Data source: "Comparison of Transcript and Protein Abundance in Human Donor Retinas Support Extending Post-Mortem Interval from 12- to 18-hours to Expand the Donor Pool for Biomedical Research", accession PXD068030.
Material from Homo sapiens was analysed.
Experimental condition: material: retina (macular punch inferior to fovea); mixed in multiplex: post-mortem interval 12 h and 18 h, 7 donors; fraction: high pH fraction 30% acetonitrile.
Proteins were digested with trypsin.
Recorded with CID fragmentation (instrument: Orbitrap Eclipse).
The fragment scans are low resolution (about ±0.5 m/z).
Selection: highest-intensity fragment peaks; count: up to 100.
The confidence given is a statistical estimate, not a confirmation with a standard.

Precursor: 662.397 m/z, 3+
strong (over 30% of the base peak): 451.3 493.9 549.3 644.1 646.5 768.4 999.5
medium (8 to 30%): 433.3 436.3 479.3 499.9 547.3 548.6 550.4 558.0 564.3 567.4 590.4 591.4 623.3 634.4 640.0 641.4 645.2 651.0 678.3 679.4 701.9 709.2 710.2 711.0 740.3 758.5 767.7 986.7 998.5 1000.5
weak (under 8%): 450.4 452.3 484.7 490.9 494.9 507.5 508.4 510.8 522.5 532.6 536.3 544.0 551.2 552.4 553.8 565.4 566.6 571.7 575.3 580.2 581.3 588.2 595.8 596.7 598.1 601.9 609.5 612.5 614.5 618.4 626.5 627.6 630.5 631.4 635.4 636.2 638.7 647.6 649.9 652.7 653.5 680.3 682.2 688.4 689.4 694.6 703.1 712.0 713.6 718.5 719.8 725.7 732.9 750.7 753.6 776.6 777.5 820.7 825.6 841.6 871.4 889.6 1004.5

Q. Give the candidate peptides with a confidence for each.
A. [+304.2071]-QPPIMQPPLDLK[+304.2071] (0.99)

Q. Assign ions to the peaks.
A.
493.9  y6^2
451.3  y1
999.5  b6
549.3  b7^2
986.7  y6
564.3  y2
1000.5  b6 isotope
623.3  y8^2
740.3  b4
433.3  b1
547.3  y2-NH3
558.0  y7^2
889.6  y5
452.3  y1 isotope
565.4  y2 isotope

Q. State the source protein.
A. Zinc finger protein 385A (ZNF385A, Q96PM9), residues 17 to 28.

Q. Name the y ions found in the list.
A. y1, y2, y5, y6, y7 and y8.

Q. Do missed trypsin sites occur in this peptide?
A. Missed cleavages: none.

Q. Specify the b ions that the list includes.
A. b1, b4, b6 and b7.